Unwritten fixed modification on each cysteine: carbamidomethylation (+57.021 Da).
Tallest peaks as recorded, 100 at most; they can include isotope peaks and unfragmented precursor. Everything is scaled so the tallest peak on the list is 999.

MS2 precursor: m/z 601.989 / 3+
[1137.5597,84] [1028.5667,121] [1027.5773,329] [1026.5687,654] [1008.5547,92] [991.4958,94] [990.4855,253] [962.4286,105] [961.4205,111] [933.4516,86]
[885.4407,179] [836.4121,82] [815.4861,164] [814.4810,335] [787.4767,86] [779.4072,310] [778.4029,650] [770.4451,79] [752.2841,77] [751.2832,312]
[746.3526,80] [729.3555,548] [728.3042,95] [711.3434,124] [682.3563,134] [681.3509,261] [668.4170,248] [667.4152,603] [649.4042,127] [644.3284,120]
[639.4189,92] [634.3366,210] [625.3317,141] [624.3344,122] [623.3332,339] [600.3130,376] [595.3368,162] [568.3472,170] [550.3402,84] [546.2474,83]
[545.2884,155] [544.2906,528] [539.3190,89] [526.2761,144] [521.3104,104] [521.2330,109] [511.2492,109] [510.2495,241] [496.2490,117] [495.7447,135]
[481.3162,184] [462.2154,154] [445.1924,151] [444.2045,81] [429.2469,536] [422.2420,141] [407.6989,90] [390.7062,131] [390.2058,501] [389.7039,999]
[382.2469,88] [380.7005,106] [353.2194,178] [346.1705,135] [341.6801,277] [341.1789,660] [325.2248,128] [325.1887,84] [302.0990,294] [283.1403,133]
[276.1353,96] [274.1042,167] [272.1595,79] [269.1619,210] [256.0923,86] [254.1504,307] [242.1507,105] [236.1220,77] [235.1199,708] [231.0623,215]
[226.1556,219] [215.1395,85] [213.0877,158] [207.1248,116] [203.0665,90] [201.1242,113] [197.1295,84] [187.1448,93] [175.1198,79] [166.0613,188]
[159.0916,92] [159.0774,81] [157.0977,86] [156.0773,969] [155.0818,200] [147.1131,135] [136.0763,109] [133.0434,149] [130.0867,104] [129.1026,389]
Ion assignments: 156.08 y1, 269.16 y2, 544.29 y4, 681.35 y5, 341.18 y5^2+, 778.40 y6, 389.70 y6^2+, 990.49 y8, 495.74 y8^2+, 1137.56 y9, 226.16 b2, 382.25 b4, 481.32 b5, 568.35 b6, 667.42 b7, 814.48 b8, 1026.57 b10, 526.28 y4-H2O, 550.34 b6-H2O, 649.40 b7-H2O, 1008.55 b10-H2O, 639.42 a7, 254.15 int. PGV, 353.22 int. PGVV, 510.25 int. PHFQ, 539.32 int. PGVVSV, 623.33 int. PHFQL, 341.68 y5^2+ M+1, 390.21 y6^2+ M+1, 390.71 y6^2+ M+2, 496.25 y8^2+ M+1, 511.25 int. PHFQ M+1, 624.33 int. PHFQL M+1, 668.42 b7 M+1, 682.36 y5 M+1, 779.41 y6 M+1, 815.49 b8 M+1, 991.50 y8 M+1, 1027.58 b10 M+1
Proposed sequence: KPGVVSVFPDPHFQLH
Est. probability: 99%
Modifications: none
Explained intensity: 54%
Bonds covered: 11 of 15
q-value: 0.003
Precursor neutral mass: 1802.945 Da
Peptide ends: one end was not made by the enzyme

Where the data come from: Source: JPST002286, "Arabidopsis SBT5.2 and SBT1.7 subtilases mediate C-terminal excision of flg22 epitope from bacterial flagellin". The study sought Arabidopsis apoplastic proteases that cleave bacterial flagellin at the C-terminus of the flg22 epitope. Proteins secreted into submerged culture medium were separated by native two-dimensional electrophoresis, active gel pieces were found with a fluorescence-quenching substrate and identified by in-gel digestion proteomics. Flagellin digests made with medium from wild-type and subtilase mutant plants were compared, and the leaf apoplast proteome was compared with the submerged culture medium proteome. Sample details: organism: Arabidopsis thaliana; strain: Columbia; material: submerged culture medium; genotype: wild type; medium: B5 liquid medium with 1% sucrose; extract: Lys-C/trypsin digest. Protease: trypsin. The mass spectrometer used was Q Exactive, with HCD as the fragmentation method.